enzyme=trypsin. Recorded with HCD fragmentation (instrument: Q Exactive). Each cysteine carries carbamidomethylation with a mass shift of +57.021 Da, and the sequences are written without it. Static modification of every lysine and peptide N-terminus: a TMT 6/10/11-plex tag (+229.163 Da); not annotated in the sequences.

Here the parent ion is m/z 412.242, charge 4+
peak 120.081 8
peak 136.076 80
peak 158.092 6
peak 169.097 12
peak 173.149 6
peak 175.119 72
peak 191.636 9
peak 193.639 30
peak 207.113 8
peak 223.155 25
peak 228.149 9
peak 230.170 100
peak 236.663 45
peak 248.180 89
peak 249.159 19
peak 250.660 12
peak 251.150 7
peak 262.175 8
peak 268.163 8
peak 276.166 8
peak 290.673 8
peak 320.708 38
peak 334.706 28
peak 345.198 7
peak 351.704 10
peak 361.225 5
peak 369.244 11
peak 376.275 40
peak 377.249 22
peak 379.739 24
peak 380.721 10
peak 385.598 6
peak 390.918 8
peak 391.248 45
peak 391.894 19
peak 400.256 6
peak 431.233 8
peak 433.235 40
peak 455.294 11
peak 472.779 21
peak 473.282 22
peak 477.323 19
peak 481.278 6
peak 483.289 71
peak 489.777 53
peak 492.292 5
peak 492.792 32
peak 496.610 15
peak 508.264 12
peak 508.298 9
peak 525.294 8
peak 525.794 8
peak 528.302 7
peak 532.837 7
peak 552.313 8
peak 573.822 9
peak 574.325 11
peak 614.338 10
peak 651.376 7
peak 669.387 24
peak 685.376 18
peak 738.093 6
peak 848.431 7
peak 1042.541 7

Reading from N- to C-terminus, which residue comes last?
Arginine, symbol R.

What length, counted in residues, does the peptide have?
It has 12 residues.

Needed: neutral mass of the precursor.
By the relation M = (m/z − 1.00728) × 4, M is 1644.939 Da.

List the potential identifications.
  RNPALYASNVRR (0.99)

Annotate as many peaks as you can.
175.119 [y1 +R]; 351.704 [y6++]; 433.235 [y7++ +Y]; 489.777 [y8++ +L]; 525.294 [y9++ +A]; 573.822 [y10++ +P]; 193.639 [b1++ +R]; 250.660 [b2++ +N]; 334.706 [b4++ +PA]; 391.248 [b5++ +L]; 472.779 [b6++ +Y]; 508.298 [b7++ +A]; 158.092 [y1-NH3]; 614.338 [y5-NH3]; 685.376 [y6-NH3]; 848.431 [y7-NH3]; 483.289 [b2-NH3]; 290.673 [b3-NH3++]; 651.376 [b4-NH3]; 169.097 [internal PA]; 136.076 [Imm-Y]; 230.170 [intact tag]; 473.282 [b6++ isotope]; 525.794 [y9++ isotope]; 574.325 [y10++ isotope]

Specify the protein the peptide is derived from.
Lysophosphatidylcholine acyltransferase 1 (LPCAT1, Q8NF37), residues 285 to 296.

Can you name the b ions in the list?
b1, b2, b4, b5, b6 and b7.